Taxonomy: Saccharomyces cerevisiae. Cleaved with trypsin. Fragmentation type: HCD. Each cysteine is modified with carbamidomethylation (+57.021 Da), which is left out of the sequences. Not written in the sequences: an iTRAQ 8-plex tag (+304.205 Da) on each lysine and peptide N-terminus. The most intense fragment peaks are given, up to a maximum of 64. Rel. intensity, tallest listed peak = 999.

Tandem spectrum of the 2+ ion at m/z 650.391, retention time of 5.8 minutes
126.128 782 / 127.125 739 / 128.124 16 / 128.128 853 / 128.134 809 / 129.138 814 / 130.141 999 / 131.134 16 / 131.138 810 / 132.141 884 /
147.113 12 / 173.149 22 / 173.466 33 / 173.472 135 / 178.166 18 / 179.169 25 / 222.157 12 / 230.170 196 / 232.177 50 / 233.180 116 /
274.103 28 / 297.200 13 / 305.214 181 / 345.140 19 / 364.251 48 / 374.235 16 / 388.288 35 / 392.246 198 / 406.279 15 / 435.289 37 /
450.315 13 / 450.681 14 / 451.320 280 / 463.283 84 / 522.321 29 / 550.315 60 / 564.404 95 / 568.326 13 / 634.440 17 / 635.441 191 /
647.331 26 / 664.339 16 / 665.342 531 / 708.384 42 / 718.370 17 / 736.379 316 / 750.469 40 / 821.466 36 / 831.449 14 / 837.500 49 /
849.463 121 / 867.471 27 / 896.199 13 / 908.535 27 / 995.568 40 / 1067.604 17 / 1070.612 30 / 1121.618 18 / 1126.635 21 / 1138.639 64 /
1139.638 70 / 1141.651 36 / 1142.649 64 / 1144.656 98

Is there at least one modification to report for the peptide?
No.

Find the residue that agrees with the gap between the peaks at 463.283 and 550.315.
Measured gap 87.032 versus residue mass 87.032: a match to serine (S).

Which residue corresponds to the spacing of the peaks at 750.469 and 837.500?
Observed difference: 87.031. Matching residue: serine (S). Residue mass: 87.032.

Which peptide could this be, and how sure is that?
SASDALK
Estimated probability: 99%

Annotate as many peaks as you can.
[(274.10, "internal ASD"), (305.21, "intact tag"), (345.14, "internal ASDA"), (364.25, "a1"), (392.25, "b1"), (435.29, "a2"), (451.32, "y1"), (463.28, "b2"), (522.32, "a3"), (550.32, "b3"), (564.40, "y2"), (635.44, "y3"), (647.33, "b4-H2O"), (665.34, "b4"), (708.38, "a5"), (718.37, "b5-H2O"), (736.38, "b5"), (750.47, "y4"), (821.47, "a6"), (831.45, "b6-H2O"), (837.50, "y5"), (849.46, "b6"), (908.54, "y6")]

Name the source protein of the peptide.
Small ribosomal subunit protein eS1A (RPS1A, P33442), residues 56 to 62.

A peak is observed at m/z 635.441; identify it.
Ion: y3. m/z: 635.441. Corresponds to the last 3 residues (ALK), charge 1+.

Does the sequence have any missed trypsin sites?
No, none.

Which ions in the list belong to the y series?
y1, y2, y3, y4, y5 and y6.